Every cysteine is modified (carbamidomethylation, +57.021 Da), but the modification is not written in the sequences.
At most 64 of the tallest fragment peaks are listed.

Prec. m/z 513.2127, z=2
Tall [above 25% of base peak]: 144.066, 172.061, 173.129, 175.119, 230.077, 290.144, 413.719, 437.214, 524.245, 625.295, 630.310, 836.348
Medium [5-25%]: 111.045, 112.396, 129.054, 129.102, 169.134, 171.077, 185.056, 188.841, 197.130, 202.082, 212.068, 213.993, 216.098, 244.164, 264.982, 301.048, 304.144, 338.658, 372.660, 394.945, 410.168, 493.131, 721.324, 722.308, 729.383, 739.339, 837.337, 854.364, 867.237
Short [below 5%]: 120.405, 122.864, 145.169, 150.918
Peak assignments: b1+ 172.06, y4+ 524.25, y1+ 175.12, y5+ 625.30, a1+ 144.07, y3+ 437.21, DN internal 230.08, y2+ 290.14, y7-H2O+ 836.35, y6+ 739.34, y7+ 854.36, y6-NH3+ 722.31, y7-NH3+ 837.34, y6-H2O+ 721.32, y5-H2O++ 304.14, DN-CO internal 202.08, NT internal 216.10
Proposed peptides:
1) [Acetyl]-EDNTSFDR - very high
Matched intensity: 64% | Backbone bonds with an ion: 7 of 7 | Observed mass: 1024.411 Da

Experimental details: Sampled organism(s): Homo sapiens. Fragment ions were generated by HCD.